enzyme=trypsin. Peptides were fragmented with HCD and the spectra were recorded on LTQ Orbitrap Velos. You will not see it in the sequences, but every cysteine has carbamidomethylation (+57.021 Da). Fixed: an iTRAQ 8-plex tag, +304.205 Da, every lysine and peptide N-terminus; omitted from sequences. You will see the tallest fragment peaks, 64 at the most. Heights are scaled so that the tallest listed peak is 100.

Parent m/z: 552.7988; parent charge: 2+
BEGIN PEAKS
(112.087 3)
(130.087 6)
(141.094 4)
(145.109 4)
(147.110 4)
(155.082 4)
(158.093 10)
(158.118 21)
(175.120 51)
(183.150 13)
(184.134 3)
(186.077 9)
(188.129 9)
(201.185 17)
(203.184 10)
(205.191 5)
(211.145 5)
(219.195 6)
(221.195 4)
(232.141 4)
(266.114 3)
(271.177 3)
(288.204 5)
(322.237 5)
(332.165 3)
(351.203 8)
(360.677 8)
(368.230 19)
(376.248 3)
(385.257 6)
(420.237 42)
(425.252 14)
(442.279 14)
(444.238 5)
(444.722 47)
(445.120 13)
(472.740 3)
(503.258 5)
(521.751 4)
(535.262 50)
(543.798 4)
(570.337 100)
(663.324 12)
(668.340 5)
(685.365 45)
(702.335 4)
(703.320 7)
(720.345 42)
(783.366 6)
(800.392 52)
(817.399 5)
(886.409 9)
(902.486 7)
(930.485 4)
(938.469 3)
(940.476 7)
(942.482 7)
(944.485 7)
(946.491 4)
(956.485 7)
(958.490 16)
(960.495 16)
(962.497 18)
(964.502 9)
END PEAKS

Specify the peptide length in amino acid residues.
It contains 7 residues.

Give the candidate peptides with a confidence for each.
DDQGPIR
Estimated probability: 0.99

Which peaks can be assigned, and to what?
* 175.120 = y1
* 288.204 = y2
* 385.257 = y3
* 442.279 = y4
* 570.337 = y5
* 685.365 = y6
* 420.237 = b1
* 535.262 = b2
* 663.324 = b3
* 720.345 = b4
* 817.399 = b5
* 930.485 = b6
* 158.093 = y1-17
* 271.177 = y2-17
* 368.230 = y3-17
* 425.252 = y4-17
* 668.340 = y6-17
* 702.335 = b4-18
* 703.320 = b4-17
* 902.486 = a6
* 543.798 = precursor-18(2+)
* 155.082 = int(GP)
* 183.150 = int(PI-28)
* 211.145 = int(PI)
* 112.087 = immonium R-17

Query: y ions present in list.
y1, y2, y3, y4, y5 and y6.

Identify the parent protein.
N-terminal kinase-like protein (Scyl1, Q5M9F8, Rattus norvegicus), residues 439 to 445.

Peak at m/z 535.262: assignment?
Ion: b2. m/z: 535.262. Corresponds to the first 2 residues (DD), charge 1+.